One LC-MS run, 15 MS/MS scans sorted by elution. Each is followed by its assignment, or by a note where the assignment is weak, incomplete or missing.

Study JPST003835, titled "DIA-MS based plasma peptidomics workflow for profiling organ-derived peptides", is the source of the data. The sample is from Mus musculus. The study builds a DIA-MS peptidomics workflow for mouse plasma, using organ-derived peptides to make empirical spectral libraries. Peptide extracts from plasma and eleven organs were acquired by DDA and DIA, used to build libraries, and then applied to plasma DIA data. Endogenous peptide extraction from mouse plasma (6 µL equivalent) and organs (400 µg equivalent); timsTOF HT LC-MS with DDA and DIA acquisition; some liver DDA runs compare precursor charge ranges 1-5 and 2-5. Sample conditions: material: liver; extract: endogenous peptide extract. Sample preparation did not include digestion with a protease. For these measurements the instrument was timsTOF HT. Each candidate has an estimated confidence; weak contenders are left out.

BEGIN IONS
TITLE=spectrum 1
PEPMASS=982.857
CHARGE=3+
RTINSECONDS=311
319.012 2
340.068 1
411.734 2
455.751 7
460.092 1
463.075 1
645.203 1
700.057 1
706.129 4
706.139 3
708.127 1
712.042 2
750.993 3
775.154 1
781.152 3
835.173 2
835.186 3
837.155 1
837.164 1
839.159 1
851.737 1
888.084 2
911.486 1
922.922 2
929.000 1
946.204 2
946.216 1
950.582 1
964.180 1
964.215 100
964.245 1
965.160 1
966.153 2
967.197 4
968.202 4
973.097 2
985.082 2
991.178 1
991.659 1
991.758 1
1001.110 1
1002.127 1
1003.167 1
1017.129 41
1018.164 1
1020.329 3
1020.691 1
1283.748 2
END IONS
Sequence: unknown
Precursor neutral mass: 2945.549 Da

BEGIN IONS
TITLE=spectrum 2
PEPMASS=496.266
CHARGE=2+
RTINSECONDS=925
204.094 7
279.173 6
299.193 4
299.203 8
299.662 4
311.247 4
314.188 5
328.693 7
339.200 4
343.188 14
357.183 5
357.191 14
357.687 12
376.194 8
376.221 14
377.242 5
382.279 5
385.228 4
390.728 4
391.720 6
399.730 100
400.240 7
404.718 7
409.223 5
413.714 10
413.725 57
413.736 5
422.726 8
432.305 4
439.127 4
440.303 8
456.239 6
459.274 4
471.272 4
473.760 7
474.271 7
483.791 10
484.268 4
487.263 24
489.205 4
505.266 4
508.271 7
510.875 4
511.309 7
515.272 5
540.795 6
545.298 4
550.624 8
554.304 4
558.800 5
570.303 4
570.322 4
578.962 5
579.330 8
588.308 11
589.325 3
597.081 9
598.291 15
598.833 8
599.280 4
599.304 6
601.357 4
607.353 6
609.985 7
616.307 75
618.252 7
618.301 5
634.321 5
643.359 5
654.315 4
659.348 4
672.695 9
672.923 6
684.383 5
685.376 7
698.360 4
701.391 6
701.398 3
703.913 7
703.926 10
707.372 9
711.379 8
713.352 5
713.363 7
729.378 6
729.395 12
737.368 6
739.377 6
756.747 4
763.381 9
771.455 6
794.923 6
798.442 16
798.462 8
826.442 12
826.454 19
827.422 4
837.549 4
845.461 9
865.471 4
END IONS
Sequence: SDRKEPLF
Chance of being right: 65%
Precursor neutral mass: 990.517 Da
Fragment matches: b5 = 616.307, b7++ = 413.725, b4 = 487.263, a7 = 798.442, b5-H2O = 598.291, y3 = 376.221, b7 = 826.442, a5 = 588.308, b7-H2O++ = 404.718, y6-H2O = 771.455, y2 = 279.173, b6 = 713.352, b6++ = 357.183, y4 = 505.266, b5-NH3 = 599.280

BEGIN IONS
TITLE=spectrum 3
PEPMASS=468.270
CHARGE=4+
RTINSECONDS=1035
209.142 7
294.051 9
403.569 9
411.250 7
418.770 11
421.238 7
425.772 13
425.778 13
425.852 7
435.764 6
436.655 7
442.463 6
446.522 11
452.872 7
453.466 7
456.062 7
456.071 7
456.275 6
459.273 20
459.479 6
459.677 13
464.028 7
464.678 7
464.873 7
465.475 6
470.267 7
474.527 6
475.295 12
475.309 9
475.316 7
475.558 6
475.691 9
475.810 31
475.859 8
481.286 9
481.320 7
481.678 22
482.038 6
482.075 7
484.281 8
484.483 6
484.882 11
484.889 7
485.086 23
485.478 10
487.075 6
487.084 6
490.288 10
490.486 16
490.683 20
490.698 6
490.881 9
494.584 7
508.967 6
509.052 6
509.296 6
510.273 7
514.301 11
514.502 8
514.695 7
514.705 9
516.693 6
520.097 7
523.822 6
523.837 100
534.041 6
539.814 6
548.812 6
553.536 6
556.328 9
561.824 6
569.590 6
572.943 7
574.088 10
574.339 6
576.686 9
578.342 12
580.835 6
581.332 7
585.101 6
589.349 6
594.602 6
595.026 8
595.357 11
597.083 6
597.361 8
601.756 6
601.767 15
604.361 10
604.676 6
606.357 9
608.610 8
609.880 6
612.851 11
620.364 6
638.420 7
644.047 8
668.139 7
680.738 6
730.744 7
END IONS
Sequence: unidentified
Precursor neutral mass: 1869.051 Da

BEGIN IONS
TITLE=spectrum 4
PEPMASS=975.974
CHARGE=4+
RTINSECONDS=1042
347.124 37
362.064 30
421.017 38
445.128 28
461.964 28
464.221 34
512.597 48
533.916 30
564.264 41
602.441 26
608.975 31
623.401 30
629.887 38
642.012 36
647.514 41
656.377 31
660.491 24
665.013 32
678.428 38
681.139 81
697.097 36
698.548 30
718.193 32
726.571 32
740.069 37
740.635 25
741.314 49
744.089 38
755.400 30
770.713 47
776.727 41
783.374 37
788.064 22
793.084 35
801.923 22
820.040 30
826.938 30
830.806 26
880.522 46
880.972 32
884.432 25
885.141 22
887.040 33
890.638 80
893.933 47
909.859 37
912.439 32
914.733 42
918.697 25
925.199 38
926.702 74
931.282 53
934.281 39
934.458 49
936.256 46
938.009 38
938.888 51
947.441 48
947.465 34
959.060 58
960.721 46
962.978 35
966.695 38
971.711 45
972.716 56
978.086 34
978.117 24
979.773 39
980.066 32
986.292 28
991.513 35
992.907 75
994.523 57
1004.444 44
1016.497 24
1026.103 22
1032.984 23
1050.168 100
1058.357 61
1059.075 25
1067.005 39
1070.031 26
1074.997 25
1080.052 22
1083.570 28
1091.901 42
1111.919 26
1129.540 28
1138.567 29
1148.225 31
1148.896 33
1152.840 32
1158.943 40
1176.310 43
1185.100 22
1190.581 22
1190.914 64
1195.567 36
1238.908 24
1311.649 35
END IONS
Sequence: unknown
Precursor neutral mass: 3899.867 Da

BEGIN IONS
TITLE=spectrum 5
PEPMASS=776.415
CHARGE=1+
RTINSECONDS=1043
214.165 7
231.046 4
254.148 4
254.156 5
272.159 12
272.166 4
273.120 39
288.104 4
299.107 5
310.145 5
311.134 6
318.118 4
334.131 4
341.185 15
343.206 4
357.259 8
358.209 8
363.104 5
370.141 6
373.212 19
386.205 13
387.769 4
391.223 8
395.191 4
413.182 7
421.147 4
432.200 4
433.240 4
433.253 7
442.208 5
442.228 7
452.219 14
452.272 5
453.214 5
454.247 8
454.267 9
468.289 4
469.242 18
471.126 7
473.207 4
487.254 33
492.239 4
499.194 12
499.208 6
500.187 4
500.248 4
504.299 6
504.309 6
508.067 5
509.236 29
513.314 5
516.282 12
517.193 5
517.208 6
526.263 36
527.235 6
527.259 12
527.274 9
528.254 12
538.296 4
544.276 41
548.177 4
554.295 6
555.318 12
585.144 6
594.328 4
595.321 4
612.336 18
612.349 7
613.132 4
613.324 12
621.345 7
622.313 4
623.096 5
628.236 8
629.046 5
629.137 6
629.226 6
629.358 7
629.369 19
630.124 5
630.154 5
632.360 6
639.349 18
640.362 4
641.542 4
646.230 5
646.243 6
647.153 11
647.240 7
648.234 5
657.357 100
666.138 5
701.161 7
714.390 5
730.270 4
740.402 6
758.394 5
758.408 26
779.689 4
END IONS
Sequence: SGQITGLT
Chance of being right: 95%
Modifications: none
Matched intensity: 42%
Species: Mus musculus
Precursor neutral mass: 775.408 Da
Residues whose order the peaks leave open: S1-G2
Fragment matches: b7 = 657.357, b6 = 544.276, b3 = 273.120, b6-H2O = 526.263, b5 = 487.254, precursor-H2O = 758.408, y4-H2O = 373.212, b7-H2O = 639.349, b5-H2O = 469.242, b4 = 386.205, a6 = 516.282, y3-H2O = 272.159, y4 = 391.223, a4 = 358.209, y5 = 504.299, y6 = 632.360

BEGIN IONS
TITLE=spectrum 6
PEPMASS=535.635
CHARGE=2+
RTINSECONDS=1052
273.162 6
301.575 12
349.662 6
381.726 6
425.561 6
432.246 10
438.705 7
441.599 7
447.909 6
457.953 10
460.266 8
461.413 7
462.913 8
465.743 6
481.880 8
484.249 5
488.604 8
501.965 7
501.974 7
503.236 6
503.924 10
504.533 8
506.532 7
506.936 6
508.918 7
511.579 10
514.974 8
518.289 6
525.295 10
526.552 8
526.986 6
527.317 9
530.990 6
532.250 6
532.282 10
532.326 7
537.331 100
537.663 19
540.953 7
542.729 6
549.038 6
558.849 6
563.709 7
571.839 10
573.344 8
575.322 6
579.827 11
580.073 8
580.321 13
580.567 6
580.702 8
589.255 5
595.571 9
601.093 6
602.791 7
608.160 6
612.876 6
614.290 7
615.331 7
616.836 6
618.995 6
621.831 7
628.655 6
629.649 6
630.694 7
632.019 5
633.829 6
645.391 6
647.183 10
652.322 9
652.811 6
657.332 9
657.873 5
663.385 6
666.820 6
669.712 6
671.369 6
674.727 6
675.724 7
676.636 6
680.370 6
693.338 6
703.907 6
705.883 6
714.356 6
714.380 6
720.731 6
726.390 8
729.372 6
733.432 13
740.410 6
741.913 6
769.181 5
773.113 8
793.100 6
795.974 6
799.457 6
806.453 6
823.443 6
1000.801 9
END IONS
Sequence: not identified
Precursor neutral mass: 1069.255 Da

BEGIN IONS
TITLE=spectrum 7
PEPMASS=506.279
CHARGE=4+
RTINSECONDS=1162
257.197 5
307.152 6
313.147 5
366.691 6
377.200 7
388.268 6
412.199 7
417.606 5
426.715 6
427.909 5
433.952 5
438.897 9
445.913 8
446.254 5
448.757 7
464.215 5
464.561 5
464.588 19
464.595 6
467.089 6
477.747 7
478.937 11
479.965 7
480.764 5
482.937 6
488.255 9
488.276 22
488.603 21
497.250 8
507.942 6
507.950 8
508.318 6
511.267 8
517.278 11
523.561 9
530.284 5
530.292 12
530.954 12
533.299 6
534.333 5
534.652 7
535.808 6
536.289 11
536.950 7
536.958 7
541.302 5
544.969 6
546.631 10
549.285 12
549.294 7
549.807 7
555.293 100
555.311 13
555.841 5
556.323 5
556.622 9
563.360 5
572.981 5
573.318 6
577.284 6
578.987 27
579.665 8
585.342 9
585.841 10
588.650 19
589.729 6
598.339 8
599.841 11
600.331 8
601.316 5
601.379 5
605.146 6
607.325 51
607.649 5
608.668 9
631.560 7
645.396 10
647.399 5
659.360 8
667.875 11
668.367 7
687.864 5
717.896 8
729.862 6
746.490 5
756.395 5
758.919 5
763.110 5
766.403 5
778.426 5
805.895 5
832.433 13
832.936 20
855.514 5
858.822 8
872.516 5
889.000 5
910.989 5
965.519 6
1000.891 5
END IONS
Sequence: unidentified
Precursor neutral mass: 2021.087 Da

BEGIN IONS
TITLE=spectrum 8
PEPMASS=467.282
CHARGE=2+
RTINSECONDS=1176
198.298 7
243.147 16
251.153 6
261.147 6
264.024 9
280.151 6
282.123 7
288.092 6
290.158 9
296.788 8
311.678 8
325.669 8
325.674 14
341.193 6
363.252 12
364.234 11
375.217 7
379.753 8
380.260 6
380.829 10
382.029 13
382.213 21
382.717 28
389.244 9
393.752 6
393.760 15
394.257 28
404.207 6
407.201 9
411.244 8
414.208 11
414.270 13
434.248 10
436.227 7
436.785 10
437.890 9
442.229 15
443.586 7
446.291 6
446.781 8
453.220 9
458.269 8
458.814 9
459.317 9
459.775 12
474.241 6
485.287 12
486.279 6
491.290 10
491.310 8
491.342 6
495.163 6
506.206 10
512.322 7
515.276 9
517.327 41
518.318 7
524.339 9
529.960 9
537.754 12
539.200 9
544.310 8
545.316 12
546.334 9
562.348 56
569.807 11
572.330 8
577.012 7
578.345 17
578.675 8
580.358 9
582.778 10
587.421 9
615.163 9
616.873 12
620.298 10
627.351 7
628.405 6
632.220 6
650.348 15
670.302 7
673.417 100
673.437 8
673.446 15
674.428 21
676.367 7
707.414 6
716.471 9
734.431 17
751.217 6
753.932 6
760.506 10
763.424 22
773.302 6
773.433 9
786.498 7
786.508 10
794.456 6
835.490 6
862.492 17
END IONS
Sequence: AFRGLKLE
Chance of being right: 25%
Precursor neutral mass: 932.549 Da
Fragment matches: b6 = 673.417, a5 = 517.327, b5 = 545.316, y3 = 389.244, precursor-H2O++ = 458.269, b3 = 375.217, b7 = 786.498, b7++ = 393.752, y2 = 261.147

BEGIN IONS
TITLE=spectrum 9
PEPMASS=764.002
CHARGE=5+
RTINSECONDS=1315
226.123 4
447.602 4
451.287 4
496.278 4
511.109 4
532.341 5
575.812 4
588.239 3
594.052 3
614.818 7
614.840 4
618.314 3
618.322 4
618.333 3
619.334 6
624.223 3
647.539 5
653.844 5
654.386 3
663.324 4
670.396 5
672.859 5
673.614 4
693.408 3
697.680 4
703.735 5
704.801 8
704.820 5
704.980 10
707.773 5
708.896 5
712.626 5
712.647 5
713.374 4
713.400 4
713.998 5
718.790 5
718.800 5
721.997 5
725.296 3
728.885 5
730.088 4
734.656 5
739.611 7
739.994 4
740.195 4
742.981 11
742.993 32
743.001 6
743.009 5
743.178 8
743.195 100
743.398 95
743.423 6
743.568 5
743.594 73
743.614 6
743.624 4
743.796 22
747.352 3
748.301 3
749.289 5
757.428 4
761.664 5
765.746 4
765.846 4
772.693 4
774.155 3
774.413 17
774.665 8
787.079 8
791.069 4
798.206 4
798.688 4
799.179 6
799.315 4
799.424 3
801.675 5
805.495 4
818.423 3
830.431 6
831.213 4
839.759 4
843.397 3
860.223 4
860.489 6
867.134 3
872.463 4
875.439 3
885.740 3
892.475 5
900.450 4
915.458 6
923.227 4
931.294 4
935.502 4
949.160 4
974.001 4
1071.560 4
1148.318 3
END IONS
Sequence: no peptide assigned
Precursor neutral mass: 3814.974 Da

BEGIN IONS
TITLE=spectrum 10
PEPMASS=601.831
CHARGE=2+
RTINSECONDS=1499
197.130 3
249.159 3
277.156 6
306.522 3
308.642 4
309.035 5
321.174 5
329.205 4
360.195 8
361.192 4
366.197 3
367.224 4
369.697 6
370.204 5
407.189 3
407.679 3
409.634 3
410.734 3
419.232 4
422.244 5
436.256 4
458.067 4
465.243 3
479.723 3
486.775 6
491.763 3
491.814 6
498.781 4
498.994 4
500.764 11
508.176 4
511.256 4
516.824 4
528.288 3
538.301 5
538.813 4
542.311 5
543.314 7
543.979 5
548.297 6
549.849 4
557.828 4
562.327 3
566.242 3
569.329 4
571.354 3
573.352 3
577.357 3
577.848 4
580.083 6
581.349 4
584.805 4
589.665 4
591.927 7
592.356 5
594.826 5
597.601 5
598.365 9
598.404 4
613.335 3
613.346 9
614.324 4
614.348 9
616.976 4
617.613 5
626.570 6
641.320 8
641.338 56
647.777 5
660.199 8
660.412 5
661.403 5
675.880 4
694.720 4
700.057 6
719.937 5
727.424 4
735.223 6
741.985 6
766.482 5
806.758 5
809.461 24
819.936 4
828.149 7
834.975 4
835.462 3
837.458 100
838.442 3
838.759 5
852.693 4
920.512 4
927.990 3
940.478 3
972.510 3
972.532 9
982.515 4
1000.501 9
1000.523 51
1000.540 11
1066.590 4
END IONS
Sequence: ERVGAGAPVYLA
Chance of being right: 60%
Precursor neutral mass: 1201.647 Da
Fragment matches: b9 = 837.458, b7 = 641.338, b10 = 1000.523, a9 = 809.461, b10++ = 500.764, a10 = 972.532, a7 = 613.346, b11-H2O++ = 548.297, b8++ = 369.697, b7++ = 321.174, b9++ = 419.232, b10-H2O = 982.515, y5 = 562.327, b10-H2O++ = 491.763, y3 = 366.197

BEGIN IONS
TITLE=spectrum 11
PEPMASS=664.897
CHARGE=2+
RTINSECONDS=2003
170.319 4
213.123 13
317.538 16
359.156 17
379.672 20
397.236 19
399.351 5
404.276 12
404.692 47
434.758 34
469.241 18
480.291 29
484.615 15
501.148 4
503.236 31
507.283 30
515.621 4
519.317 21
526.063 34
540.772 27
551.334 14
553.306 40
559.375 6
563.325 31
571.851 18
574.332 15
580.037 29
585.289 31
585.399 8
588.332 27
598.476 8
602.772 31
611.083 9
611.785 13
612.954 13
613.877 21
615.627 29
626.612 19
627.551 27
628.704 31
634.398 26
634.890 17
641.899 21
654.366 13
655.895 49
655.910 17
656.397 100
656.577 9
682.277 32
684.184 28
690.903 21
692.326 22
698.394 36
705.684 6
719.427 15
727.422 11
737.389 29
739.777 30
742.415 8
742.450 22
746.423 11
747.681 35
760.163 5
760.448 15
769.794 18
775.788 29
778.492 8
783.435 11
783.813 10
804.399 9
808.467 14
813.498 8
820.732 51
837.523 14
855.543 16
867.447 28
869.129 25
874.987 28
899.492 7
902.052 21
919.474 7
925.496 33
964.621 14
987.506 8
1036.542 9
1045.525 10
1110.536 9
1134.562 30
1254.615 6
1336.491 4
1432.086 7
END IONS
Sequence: none found
Precursor neutral mass: 1327.779 Da

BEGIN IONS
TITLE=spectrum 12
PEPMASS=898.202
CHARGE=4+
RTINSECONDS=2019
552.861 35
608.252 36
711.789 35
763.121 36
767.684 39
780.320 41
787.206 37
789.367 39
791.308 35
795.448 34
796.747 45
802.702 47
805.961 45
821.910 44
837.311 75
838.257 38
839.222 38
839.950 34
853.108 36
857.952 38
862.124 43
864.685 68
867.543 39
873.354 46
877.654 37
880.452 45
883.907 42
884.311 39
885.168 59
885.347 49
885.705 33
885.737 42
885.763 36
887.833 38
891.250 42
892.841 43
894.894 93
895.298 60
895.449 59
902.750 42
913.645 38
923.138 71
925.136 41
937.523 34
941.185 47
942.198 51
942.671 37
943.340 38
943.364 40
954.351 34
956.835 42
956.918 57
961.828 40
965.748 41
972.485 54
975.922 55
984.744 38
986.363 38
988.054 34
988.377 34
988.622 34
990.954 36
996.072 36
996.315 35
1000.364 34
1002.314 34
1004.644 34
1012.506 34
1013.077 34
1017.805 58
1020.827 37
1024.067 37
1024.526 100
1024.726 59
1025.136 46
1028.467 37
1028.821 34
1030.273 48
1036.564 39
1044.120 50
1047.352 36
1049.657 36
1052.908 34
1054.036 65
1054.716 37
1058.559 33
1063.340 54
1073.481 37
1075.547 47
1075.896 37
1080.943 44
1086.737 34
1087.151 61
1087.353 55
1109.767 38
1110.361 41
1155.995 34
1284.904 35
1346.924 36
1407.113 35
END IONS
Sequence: no reliable match
Precursor neutral mass: 3588.779 Da

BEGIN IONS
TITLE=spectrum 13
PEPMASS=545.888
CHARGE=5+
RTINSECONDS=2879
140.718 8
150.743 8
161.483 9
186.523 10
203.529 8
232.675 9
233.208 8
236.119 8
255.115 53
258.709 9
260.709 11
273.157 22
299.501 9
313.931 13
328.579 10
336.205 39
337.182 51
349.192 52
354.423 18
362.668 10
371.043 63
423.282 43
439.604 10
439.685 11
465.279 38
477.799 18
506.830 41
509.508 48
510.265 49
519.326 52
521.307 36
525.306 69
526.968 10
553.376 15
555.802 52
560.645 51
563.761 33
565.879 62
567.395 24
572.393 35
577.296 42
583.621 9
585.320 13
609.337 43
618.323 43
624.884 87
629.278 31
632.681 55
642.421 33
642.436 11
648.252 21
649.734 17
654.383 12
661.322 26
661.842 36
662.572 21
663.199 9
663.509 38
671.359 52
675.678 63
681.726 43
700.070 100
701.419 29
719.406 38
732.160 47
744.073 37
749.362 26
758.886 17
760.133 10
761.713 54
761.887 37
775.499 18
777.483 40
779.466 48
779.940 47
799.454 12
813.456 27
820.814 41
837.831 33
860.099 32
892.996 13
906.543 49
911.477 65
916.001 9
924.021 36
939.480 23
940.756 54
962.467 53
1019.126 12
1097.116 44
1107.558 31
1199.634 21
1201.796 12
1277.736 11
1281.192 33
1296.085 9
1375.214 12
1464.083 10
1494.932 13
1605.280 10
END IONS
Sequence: unidentified
Precursor neutral mass: 2724.404 Da

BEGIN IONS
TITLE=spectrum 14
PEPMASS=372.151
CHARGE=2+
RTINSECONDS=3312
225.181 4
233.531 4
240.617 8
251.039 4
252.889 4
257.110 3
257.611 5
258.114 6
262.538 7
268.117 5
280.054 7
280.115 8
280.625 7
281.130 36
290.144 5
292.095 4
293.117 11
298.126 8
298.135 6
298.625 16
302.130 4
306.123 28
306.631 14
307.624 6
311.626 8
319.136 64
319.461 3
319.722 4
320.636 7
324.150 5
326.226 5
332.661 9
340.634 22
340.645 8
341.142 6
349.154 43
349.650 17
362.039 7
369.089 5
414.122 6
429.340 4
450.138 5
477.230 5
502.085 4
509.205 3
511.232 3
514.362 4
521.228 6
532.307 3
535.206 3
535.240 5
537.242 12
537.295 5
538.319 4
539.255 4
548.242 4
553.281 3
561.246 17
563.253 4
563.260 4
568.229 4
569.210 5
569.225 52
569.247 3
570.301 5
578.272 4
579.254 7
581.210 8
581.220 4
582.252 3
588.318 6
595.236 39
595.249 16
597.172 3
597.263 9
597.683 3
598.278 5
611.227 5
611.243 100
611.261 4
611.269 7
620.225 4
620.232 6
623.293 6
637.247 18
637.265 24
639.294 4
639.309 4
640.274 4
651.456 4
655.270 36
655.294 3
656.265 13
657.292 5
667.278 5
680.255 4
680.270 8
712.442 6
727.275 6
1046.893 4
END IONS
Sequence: unidentified
Precursor neutral mass: 742.287 Da

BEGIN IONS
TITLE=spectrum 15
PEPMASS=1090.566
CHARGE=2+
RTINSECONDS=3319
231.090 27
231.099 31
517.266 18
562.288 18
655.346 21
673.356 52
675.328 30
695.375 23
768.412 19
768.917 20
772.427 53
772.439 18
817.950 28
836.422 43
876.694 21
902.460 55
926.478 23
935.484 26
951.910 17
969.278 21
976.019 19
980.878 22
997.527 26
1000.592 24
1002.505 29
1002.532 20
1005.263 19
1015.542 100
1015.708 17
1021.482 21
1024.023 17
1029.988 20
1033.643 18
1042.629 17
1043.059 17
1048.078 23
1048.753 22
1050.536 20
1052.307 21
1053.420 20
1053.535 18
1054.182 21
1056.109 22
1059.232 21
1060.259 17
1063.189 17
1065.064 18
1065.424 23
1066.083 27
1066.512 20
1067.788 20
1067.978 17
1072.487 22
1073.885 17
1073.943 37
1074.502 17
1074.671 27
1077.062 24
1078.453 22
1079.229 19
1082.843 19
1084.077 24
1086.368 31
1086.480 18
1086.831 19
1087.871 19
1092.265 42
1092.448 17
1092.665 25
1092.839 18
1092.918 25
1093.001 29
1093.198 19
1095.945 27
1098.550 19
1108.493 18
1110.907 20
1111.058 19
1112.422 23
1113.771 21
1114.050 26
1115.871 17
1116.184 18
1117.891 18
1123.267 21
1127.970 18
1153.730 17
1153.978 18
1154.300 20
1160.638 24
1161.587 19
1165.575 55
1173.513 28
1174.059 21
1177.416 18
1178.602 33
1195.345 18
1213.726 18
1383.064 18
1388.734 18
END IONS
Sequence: AASTVSASNLIYPIFVTDVPD
Chance of being right: 65%
Precursor neutral mass: 2179.117 Da
Fragment matches: b11 = 1015.542, b10 = 902.460, y10 = 1165.575, b12 = 1178.602, y2 = 231.099, b8 = 675.328, y9 = 1002.505, b11-H2O = 997.527, b12-NH3 = 1161.587, b6 = 517.266, b14 = 1388.734